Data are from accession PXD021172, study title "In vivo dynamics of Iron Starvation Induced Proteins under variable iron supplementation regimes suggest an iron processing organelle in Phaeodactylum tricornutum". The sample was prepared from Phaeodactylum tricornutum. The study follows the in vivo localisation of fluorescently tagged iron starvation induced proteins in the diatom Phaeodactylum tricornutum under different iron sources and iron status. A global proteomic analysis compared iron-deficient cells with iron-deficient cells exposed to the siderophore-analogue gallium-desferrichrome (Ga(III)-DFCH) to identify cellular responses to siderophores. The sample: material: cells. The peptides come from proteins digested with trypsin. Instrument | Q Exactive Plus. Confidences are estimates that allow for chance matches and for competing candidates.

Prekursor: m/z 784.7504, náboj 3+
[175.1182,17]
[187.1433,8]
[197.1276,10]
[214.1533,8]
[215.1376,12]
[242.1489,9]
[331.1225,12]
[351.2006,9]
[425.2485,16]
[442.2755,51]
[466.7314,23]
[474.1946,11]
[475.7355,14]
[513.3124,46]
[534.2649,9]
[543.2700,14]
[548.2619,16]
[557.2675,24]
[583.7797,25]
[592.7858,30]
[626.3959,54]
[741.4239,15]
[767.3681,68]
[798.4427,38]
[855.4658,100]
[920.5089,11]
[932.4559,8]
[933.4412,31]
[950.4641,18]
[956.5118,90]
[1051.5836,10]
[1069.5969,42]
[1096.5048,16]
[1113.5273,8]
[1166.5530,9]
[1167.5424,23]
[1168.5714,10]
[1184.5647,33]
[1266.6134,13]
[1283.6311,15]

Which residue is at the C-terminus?
R, that is, arginine.

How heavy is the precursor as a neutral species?
Applying (m/z − 1.00728) × 3 yields 2351.229 Da.

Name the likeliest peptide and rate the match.
QLAQHSGLDYAVLTGGDIAPLGR (99%)

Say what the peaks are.
175.1182 = y1, 187.1433 = internal LT-CO, 197.1276 = internal LT-H2O, 214.1533 = a2, 215.1376 = internal LT, 242.1489 = b2, 331.1225 = internal TGGD, 425.2485 = y4-NH3, 442.2755 = y4, 466.7314 = b9-H2O^2+, 475.7355 = b9^2+, 513.3124 = y5, 548.2619 = b10-H2O^2+, 557.2675 = b10^2+, 583.7797 = b11-H2O^2+, 592.7858 = b11^2+, 626.3959 = y6, 741.4239 = y7, 798.4427 = y8, 855.4658 = y9, 932.4559 = b9-H2O, 933.4412 = b9-NH3, 950.4641 = b9, 956.5118 = y10, 1051.5836 = y11-H2O, 1069.5969 = y11, 1096.5048 = b10-NH3, 1113.5273 = b10, 1166.5530 = b11-H2O, 1167.5424 = b11-NH3, 1184.5647 = b11, 1266.6134 = b12-NH3, 1283.6311 = b12

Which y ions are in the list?
y1, y4, y5, y6, y7, y8, y9, y10 and y11.

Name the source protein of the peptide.
AAA+ ATPase domain-containing protein (PHATRDRAFT_44478, B7FU93), residues 350 to 372.

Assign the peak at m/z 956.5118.
The peak at m/z 956.5118 is assigned to y10, which represents the last 10 residues (TGGDIAPLGR), charge 1+.

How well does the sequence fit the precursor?
Compared with the calculated m/z (784.7484), the error amounts to +2.6 ppm.